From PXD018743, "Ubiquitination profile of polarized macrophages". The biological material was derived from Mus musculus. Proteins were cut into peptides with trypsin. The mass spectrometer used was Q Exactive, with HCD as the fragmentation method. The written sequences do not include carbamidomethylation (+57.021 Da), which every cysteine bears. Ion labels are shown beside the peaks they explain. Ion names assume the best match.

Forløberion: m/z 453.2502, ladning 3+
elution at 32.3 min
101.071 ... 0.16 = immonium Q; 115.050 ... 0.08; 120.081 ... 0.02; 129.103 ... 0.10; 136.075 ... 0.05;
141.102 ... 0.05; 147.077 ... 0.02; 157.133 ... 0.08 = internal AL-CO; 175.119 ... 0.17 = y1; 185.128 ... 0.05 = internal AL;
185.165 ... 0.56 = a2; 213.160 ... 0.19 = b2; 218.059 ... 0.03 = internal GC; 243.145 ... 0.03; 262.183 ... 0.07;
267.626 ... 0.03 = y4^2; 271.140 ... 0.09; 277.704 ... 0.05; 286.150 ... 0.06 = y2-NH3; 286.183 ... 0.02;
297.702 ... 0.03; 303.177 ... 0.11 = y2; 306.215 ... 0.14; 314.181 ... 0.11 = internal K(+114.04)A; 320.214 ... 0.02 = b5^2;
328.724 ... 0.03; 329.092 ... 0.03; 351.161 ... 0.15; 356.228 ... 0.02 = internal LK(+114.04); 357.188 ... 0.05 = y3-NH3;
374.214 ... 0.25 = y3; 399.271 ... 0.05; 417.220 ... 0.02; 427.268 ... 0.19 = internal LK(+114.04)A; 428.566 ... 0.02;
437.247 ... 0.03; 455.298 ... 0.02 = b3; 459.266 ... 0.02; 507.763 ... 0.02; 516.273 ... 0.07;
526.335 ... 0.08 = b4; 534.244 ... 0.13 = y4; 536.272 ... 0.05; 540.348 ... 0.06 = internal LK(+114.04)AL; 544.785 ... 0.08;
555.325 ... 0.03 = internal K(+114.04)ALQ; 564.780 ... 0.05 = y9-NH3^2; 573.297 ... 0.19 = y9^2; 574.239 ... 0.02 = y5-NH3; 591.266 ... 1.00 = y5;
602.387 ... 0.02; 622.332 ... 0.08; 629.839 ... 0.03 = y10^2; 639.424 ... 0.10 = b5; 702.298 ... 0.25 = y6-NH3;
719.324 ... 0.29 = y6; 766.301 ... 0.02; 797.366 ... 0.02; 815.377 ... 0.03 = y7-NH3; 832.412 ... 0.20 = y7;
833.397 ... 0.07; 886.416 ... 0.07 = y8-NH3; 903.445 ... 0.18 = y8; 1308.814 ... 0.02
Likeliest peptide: VLK(+114.04)ALQGCAQR
Posterior probability: 99%
Mods: a diglycine remnant of ubiquitin on K3
Molecular formula: C56H100N20O17S
Calculated mass: 1356.7296 Da
Precursor mass error: -0.6 ppm
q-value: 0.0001
Organism: Mus musculus
Order not fixed by the main ion series: none